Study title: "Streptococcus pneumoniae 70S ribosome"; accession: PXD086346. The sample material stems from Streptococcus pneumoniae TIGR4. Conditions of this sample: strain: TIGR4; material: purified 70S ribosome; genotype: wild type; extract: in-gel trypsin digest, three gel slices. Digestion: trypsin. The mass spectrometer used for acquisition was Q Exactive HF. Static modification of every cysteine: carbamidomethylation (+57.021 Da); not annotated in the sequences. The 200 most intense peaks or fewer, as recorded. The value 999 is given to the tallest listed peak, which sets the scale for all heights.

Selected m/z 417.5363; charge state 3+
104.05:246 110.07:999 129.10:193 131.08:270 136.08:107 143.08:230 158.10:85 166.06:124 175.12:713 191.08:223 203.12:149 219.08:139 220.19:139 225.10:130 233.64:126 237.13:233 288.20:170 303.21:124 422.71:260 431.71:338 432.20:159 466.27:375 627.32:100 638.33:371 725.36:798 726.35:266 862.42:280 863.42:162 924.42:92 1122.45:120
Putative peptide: ASMVHSGDYKR 99%
PTMs: none
Calculated mass: 1249.5874 Da
Backbone bonds with an ion: 6 of 10
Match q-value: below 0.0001
Protein match: Large ribosomal subunit protein bL35 (rpmI, P66278)
Species: Streptococcus pneumoniae
Annotation:
110.07,immonium H
725.36,y6
175.12,y1
466.27,y3
638.33,y5
431.71,y7++
862.42,y7
131.08,a2
422.71,y7-H2O++
104.05,immonium M
237.13,internal VH
863.42,y7 isotope
225.10,internal HS
233.64,y3++
303.21,y2
136.08,immonium Y